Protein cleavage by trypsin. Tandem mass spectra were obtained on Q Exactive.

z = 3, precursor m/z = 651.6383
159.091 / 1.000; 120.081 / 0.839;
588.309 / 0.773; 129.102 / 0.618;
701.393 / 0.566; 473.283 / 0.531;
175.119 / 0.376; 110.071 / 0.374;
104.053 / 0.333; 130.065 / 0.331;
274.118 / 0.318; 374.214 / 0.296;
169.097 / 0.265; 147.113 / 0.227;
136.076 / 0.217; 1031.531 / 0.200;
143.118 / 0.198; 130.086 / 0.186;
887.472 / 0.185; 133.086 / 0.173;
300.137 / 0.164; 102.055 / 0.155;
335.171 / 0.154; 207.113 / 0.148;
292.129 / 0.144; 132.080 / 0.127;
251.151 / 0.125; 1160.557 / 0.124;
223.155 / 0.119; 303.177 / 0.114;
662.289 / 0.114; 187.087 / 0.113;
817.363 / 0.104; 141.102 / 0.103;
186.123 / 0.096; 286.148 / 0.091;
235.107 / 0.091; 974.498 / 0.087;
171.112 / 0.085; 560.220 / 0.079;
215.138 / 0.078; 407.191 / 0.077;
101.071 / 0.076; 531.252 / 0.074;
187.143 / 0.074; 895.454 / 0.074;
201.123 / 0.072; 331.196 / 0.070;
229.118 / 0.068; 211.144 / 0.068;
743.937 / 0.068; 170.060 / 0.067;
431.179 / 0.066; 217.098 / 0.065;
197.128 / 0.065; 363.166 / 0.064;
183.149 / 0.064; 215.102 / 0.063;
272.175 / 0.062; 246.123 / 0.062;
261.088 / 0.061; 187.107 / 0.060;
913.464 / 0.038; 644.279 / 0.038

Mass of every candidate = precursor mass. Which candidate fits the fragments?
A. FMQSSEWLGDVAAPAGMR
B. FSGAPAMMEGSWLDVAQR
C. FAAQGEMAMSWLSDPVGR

Option B. The matched b and y ions number 1 for A, 15 for B and 1 for C.

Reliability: 99%
Peaks accounted for: imm Q (101.071) | imm E (102.055) | imm M (104.053) | imm F (120.081) | int. AP-CO (141.102) | int. VA-CO (143.118) | imm W (159.091) | int. AP (169.097) | int. VA (171.112) | y1 (175.119) | int. DV-CO (187.107) | int. LD-CO (201.123) | a2 (207.113) | int. DV (215.102) | b2-H2O (217.098) | int. LD (229.118) | b2 (235.107) | int. ME (261.088) | b3-H2O (274.118) | y2-NH3 (286.148) | b3 (292.129) | int. PAM (300.137) | y2 (303.177) | a4 (335.171) | b4 (363.166) | y3 (374.214) | int. PAMM (431.179) | y4 (473.283) | b6 (531.252) | int. PAMME (560.220) | y5 (588.309) | b7-H2O (644.279) | b7 (662.289) | y6 (701.393) | y7 (887.472) | y8 (974.498) | y9 (1031.531) | y10 (1160.557)